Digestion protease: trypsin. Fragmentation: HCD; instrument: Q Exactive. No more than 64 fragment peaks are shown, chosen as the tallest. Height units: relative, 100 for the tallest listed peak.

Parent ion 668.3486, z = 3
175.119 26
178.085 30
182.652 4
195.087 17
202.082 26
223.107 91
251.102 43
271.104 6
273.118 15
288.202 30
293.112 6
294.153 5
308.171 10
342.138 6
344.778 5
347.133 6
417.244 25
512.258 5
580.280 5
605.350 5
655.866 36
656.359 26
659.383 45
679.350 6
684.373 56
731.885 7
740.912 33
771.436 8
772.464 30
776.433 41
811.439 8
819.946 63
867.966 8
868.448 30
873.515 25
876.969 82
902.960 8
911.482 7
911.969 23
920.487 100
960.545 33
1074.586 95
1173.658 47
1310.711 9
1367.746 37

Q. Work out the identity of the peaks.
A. y1 = 175.12, int GH = 195.09, int SN = 202.08, a2 = 223.11, b2 = 251.10, int NSA = 273.12, y2 = 288.20, int GHV = 294.15, int LGH = 308.17, b3-H2O = 347.13, y3 = 417.24, y10++ = 655.87, y4 = 659.38, y11++ = 684.37, y12++ = 740.91, y5 = 772.46, y13++ = 776.43, y14-NH3++ = 811.44, y14++ = 819.95, y15-H2O++ = 867.97, y15-NH3++ = 868.45, y6 = 873.52, y15++ = 876.97, y16-H2O++ = 911.48, y16-NH3++ = 911.97, y16++ = 920.49, y7 = 960.55, y8 = 1074.59, y9 = 1173.66, y10 = 1310.71, y11 = 1367.75

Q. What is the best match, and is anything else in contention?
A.
- YSNSALGHVNSTIK(gg)ELR - 99%

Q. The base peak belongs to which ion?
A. The ion y16++ gives the peak at m/z 920.487; it corresponds to the last 16 residues (SNSALGHVNSTIKELR), charge 2+.